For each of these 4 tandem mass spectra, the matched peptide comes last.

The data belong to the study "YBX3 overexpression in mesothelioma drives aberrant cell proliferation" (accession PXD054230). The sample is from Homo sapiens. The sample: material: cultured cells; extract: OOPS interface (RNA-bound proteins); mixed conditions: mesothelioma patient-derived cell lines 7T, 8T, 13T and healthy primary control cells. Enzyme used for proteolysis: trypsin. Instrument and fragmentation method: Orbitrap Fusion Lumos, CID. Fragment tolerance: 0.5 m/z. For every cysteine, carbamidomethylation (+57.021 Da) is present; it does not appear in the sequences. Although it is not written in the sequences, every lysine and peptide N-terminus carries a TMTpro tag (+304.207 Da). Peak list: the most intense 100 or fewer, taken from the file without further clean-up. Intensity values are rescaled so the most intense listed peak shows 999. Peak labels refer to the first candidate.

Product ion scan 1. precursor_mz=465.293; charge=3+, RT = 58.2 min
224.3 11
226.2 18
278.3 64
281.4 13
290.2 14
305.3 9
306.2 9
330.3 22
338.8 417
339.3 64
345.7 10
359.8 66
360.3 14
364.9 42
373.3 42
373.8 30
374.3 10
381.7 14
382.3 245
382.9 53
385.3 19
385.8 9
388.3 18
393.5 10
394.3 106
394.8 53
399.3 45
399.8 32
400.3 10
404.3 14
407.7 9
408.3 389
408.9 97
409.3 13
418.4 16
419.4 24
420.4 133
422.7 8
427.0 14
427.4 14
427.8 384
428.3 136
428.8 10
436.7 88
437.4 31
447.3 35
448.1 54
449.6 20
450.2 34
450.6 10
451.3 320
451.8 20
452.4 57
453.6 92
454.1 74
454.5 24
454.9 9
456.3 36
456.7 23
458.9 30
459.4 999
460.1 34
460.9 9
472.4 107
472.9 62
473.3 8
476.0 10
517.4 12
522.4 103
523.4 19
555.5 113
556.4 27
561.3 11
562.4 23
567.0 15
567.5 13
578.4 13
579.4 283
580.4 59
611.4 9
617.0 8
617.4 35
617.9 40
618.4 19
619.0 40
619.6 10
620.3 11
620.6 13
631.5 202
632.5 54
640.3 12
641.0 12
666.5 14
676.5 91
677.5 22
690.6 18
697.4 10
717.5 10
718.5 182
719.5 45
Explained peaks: 382.3 [y5^2]; 408.3 [b5^2]; 427.8 [b6-H2O^2]; 436.7 [b6^2]; 451.3 [y1]; 459.4 [prec-H2O^3]; 472.4 [b7^2]; 522.4 [y2]; 523.4 [y2 M+1]; 579.4 [y3]; 580.4 [y3 M+1]; 631.5 [b3]; 632.5 [b3 M+1]
Putative peptide: VLNPSGAK
Estimated confidence: very strong
Mods: only the fixed ones
Elemental formula: C50[13C]14H110N12[15N]4O17
Cleavages seen: 4 of 7
Organism: Homo sapiens

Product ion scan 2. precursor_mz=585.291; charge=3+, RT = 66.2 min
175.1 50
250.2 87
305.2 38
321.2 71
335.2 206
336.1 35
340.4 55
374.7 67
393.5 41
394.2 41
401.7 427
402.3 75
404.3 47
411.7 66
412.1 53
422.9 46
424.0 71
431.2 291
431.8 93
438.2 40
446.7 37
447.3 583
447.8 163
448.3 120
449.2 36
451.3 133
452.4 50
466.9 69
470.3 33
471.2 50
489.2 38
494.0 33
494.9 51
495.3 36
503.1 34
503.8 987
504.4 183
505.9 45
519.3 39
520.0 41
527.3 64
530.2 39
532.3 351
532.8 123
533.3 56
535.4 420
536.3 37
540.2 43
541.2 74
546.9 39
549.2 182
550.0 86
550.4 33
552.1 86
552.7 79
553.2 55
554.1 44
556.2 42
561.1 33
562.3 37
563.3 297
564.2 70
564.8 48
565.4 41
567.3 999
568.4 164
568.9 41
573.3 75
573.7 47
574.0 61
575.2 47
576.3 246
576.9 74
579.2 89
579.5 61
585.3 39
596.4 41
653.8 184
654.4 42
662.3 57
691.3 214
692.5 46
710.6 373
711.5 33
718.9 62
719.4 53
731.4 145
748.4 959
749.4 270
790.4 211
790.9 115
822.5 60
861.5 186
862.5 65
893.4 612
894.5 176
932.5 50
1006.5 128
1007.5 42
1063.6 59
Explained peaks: 175.1 [y1]; 335.2 [y2]; 374.7 [y6^2]; 404.3 [b1]; 431.2 [y7^2 or y3-NH3]; 447.3 [b5^2]; 466.9 [y8^2]; 503.8 [b6^2]; 532.3 [b7^2]; 546.9 [y9^2]; 563.3 [y4]; 564.2 [y4 M+1]; 653.8 [b9^2]; 662.3 [b3]; 691.3 [y5]; 692.5 [y5 M+1]; 710.6 [b10^2]; 731.4 [y6-NH3]; 748.4 [y6]; 749.4 [y6 M+1]; 790.4 [b11^2]; 822.5 [b4]; 861.5 [y7]; 862.5 [y7 M+1]; 893.4 [b5]; 894.5 [b5 M+1]; 932.5 [y8]; 1006.5 [b6]; 1007.5 [b6 M+1]; 1063.6 [b7]
Putative peptide: VEECALGQDLCR
Estimated confidence: very strong
Mods: only the fixed ones
Elemental formula: C65[13C]7H121N19[15N]2O25S2
Cleavages seen: 10 of 11
Organism: Homo sapiens

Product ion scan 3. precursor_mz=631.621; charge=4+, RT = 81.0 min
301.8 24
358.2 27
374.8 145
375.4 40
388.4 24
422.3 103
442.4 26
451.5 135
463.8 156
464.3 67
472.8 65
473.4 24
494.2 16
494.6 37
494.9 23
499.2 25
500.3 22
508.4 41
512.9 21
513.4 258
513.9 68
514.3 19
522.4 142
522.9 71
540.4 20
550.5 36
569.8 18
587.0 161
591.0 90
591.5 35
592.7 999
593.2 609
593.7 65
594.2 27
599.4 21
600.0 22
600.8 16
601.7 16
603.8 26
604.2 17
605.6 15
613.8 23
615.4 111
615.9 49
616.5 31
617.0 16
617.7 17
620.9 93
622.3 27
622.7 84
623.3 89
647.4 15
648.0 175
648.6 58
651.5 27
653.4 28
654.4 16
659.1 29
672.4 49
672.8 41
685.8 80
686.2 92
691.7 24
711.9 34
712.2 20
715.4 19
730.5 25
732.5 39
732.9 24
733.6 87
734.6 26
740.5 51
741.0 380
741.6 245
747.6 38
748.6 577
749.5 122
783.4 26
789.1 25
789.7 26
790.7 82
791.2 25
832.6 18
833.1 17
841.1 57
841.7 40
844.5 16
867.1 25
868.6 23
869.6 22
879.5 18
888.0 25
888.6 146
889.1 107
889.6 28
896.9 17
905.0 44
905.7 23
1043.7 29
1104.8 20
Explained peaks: 374.8 [y4^2]; 422.3 [b4^2]; 442.4 [b1]; 451.5 [y1]; 513.4 [b6-H2O^2]; 522.4 [b6^2]; 550.5 [y2]; 591.0 [y5^2]; 592.7 [b9^3]; 615.4 [b7^2]; 648.0 [y6^2]; 651.5 [y3]; 741.0 [y7^2]; 748.6 [y4]; 749.5 [y4 M+1]; 790.7 [y8^2]; 841.1 [y9^2]; 888.6 [b9^2]; 1043.7 [b6]
Putative peptide: HCLQTVWNKPTVK
Estimated confidence: very strong
Mods: only the fixed ones
Elemental formula: C96[13C]21H190N24[15N]6O28S
Cleavages seen: 10 of 12
Organism: Homo sapiens

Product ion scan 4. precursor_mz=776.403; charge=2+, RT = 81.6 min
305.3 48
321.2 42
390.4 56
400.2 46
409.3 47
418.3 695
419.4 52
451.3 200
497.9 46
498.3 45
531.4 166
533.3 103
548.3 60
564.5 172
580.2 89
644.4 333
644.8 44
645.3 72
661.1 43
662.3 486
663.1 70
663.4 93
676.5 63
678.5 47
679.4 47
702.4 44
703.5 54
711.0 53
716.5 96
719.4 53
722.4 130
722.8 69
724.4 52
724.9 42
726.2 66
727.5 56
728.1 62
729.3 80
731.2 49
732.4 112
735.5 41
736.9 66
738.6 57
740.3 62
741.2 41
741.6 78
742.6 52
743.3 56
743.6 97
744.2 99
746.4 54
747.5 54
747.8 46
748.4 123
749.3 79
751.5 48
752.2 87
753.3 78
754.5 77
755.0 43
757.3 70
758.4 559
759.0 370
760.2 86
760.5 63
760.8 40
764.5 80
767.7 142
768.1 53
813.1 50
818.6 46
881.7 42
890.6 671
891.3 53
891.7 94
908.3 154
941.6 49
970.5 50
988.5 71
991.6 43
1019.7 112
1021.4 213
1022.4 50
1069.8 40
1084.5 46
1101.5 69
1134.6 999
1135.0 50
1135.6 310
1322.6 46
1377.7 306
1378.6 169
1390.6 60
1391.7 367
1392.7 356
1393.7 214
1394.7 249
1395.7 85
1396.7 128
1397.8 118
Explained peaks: 390.4 [a1]; 400.2 [y3-H2O]; 418.3 [b1 or y3]; 531.4 [b2]; 533.3 [y4]; 644.4 [b3]; 662.3 [y5]; 747.5 [a4]; 767.7 [prec-H2O^2]; 890.6 [b5]; 891.3 [y7-NH3]; 908.3 [y7]; 991.6 [a6]; 1019.7 [b6]; 1021.4 [y8]; 1022.4 [y8 M+1]; 1134.6 [y9 or b7]; 1377.7 [b9]; 1378.6 [b9 M+1]
Putative peptide: ILLMDEDQDR
Estimated confidence: very strong
Mods: only the fixed ones
Elemental formula: C59[13C]7H111N15[15N]2O23S
Cleavages seen: 5 of 9
Organism: Homo sapiens